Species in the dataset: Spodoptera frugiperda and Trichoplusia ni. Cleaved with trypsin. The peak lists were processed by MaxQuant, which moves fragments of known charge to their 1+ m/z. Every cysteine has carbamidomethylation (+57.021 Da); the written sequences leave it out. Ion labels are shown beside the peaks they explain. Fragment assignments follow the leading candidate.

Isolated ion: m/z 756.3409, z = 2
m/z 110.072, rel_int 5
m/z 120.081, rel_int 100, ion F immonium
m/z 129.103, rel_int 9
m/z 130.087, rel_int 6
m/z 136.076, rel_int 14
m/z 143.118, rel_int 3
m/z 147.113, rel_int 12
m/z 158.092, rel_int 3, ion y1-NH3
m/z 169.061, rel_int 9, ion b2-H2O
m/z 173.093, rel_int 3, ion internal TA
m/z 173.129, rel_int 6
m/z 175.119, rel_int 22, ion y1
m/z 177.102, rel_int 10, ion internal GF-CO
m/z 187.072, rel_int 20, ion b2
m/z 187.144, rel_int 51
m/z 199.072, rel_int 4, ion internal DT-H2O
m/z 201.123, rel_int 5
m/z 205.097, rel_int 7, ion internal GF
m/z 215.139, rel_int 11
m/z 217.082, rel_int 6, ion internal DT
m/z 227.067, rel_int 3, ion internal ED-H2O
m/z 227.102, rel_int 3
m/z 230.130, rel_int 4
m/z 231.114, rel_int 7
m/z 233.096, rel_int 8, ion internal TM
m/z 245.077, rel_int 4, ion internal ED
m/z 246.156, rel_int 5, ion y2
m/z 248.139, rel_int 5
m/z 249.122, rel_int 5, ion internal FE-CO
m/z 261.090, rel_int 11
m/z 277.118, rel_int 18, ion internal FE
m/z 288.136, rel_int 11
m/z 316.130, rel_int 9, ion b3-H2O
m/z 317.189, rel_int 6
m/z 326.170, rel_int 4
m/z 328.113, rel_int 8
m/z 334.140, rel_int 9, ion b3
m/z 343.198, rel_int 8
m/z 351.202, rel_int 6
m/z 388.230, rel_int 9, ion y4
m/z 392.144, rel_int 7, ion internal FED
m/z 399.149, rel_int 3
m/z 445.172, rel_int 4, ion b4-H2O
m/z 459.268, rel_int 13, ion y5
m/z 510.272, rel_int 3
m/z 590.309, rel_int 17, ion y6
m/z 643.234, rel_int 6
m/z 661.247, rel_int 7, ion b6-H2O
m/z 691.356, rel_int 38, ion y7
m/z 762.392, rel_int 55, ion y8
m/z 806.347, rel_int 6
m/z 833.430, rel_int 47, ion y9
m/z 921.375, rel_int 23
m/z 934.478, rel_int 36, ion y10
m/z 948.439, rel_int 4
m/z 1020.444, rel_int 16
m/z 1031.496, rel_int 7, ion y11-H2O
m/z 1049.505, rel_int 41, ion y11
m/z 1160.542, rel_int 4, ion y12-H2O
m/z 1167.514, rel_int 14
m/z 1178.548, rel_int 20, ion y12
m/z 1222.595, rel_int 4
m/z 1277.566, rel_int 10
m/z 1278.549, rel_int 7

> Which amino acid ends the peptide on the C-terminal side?
Arginine, R.

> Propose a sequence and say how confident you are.
EGFEDTAATMAAAAR
Certainty: very strong
Other possibilities: none close

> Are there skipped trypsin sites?
No missed sites.

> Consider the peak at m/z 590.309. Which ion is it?
The ion y6 accounts for m/z 590.309: the last 6 residues (MAAAAR), charge 1+.